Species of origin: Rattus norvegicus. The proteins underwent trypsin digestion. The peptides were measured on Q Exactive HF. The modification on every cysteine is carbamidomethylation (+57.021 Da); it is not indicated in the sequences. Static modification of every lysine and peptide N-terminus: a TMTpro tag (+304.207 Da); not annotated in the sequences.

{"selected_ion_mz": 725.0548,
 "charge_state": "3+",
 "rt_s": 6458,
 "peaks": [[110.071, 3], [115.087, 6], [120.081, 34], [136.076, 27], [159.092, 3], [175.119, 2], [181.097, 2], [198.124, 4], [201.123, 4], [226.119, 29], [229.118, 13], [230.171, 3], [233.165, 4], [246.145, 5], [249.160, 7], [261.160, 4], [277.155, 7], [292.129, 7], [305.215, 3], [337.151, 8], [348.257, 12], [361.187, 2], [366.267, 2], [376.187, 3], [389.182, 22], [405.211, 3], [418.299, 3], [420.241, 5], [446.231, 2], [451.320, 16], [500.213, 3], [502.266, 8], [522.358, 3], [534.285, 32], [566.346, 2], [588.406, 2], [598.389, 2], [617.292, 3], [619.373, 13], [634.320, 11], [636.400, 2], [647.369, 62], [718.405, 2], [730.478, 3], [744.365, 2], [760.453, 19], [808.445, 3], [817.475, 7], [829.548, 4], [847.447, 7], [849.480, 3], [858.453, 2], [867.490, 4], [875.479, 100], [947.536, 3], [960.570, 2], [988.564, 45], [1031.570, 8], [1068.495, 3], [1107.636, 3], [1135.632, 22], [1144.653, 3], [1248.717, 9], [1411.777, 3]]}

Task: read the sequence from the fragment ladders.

The precursor at m/z 725.0548 with charge 3+ has a neutral mass of 2172.143 Da.

b ions read from the N-terminal end; the starting point is a proton (1.007):
b1 420.241: +419.234 = D with the terminal +304.21
b2 534.285: +114.044 = N
b3 647.369: +113.084 = L/I
b4 760.453: +113.084 = L/I
b5 875.479: +115.026 = D
b6 988.564: +113.085 = L/I
b7 1135.632: +147.068 = F
b8 1248.717: +113.085 = L/I
b9 1411.777: +163.060 = Y
Last b -> MH+ - H2O (whole peptide): 743.36 = residues not identified by this step

These singly charged ions give only part of the sequence: DNLLDLFLY<gap 743.36>. L stands for leucine or isoleucine, which have the same mass.

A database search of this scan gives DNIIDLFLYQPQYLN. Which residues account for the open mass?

The gap of 743.36 is QPQYLN, calculated 743.360.
The whole peptide comes to 2172.143 Da, against 2172.143 measured.

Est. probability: 99%
Marked peaks: 875.479 (b5), 647.369 (b3), 988.564 (b6), 120.081 (imm(F)), 534.285 (b2), 226.119 (int. QP), 136.076 (imm(Y)), 1135.632 (b7), 389.182 (int. YQP), 760.453 (b4), 619.373 (a3), 229.118 (y2-NH3), 634.320 (y5), 1248.717 (b8), 502.266 (int. LYQP), 249.160 (int. LY-CO), 292.129 (int. YQ), 277.155 (int. LY), 246.145 (y2), 420.241 (b1), 261.160 (int. LF), 198.124 (int. QP-CO), 233.165 (int. LF-CO), 305.215 (tag ion), 376.187 (int. DLF), 1107.636 (a7), 617.292 (y5-NH3), 405.211 (int. LYQ), 1411.777 (b9), 858.453 (b5-NH3), 960.570 (a6)